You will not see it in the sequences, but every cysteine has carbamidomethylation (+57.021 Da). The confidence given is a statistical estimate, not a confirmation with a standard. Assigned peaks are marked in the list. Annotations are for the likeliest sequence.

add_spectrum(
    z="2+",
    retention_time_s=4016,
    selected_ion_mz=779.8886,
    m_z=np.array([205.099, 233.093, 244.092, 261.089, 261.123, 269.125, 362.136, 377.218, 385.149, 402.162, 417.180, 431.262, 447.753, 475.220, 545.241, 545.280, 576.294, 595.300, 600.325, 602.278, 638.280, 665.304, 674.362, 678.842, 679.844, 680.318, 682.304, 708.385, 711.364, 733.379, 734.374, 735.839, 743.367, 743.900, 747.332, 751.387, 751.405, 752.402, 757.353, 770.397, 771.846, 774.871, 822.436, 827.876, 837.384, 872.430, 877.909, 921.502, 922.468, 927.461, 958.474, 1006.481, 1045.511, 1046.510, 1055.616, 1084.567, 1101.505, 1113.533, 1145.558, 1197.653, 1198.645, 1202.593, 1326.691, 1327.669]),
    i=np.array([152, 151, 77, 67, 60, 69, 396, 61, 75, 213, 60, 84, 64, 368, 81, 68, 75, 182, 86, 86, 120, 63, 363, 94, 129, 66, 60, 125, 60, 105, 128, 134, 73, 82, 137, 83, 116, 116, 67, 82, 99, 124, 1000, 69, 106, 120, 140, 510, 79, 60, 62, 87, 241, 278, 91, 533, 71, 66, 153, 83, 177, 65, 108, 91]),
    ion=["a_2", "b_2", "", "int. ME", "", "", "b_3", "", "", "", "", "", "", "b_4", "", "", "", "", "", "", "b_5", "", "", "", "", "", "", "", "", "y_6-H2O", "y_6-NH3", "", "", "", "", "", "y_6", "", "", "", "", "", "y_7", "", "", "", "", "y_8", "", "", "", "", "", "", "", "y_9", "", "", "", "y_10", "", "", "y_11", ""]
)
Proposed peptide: TMEIYVAQFSEIK
Probability correct: 0.99
Other candidates: none
PTMs: none; Chemical formula: C71H111N15O22S; Calculated monoisotopic mass: 1557.7749 Da; Intensity explained: 42%; Source protein: Bridging integrator 2 (BIN2, Q9UBW5); Location: 124-136; Species: Homo sapiens; Measured neutral mass: 1557.763 Da

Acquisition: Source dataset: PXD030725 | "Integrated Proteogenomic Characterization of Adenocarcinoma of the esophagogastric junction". Species sampled: Homo sapiens. Sample details: material: esophagogastric junction tissue. Digestion protease: trypsin. The spectra were recorded on autoflex.